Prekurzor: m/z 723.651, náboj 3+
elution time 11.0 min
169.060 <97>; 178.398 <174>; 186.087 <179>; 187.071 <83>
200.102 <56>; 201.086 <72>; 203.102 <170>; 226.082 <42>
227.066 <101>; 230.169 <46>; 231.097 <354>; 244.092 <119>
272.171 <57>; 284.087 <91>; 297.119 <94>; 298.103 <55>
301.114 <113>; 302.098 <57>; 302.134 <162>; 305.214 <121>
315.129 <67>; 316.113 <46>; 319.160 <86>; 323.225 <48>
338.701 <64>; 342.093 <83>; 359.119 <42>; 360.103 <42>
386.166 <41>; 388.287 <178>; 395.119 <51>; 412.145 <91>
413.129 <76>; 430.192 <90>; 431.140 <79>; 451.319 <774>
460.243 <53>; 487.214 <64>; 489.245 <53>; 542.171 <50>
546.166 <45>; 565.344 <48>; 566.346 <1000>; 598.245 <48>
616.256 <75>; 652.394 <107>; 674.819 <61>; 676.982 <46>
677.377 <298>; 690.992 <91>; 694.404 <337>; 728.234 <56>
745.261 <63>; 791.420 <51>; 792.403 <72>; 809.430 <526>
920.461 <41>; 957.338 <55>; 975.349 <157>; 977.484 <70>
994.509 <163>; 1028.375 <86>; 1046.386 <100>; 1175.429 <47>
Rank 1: TEAQGEEDDAEGQDQDK(+304.21) (99%)
Molecular formula: C79[13C]7H134N22[15N]2O41 | Intensity explained: 80% | Precursor neutral mass: 2167.931 Da | Order taken from the database: T1-E2, E7-D9, G12-Q13
Annotation:
169.060 <97> GE-H2O internal; 178.398 <174> ?; 186.087 <179> QG internal; 187.071 <83> GE internal
200.102 <56> AQ internal; 201.086 <72> EA internal; 203.102 <170> a2; 226.082 <42> ?
227.066 <101> ?; 230.169 <46> ?; 231.097 <354> b2; 244.092 <119> QD internal
272.171 <57> ?; 284.087 <91> ?; 297.119 <94> QGE-H2O internal; 298.103 <55> GEE-H2O internal
301.114 <113> GQD internal; 302.098 <57> DDA internal; 302.134 <162> b3; 305.214 <121> intact tag
315.129 <67> QGE internal; 316.113 <46> GEE internal; 319.160 <86> ?; 323.225 <48> ?
338.701 <64> y3-H2O++; 342.093 <83> EDD-H2O internal; 359.119 <42> DQD internal; 360.103 <42> EDD internal
386.166 <41> EAQG internal; 388.287 <178> ?; 395.119 <51> ?; 412.145 <91> ?
413.129 <76> ?; 430.192 <90> b4; 431.140 <79> GEED internal; 451.319 <774> y1
460.243 <53> y5-H2O++; 487.214 <64> b5; 489.245 <53> y6-NH3++; 542.171 <50> ?
546.166 <45> ?; 565.344 <48> ?; 566.346 <1000> y2; 598.245 <48> b6-H2O
616.256 <75> b6; 652.394 <107> ?; 674.819 <61> ?; 676.982 <46> ?
677.377 <298> y3-NH3; 690.992 <91> ?; 694.404 <337> y3; 728.234 <56> ?
745.261 <63> ?; 791.420 <51> y4-H2O; 792.403 <72> y4-NH3; 809.430 <526> y4
920.461 <41> y5-NH3; 957.338 <55> b9-H2O; 975.349 <157> b9; 977.484 <70> y6-NH3
994.509 <163> y6; 1028.375 <86> b10-H2O; 1046.386 <100> b10; 1175.429 <47> b11

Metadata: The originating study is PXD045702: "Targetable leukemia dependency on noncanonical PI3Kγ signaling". The sample comes from Homo sapiens. Sample details: extract: phosphopeptide enrichment (Fe-NTA). The proteins had been digested by trypsin. The fragmentation method was HCD, and the measurements were made on Orbitrap Fusion Lumos.